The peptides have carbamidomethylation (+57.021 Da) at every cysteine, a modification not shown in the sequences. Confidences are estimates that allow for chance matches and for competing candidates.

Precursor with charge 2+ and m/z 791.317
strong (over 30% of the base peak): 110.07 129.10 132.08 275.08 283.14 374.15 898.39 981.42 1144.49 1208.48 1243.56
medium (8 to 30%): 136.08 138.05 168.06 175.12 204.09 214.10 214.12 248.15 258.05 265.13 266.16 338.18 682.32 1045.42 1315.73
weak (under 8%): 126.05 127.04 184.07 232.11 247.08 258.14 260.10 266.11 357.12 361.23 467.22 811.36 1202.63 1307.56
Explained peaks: none made
Hits: not identified

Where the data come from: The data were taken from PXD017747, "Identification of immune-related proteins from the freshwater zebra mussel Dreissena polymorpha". Origin (species): Dreissena polymorpha. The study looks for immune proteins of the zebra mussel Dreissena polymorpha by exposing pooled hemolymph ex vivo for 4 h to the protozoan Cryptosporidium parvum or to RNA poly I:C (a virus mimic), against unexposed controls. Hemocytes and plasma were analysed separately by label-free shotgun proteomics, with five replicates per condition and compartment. Proteolysis was carried out with trypsin. Spectra from Q Exactive HF.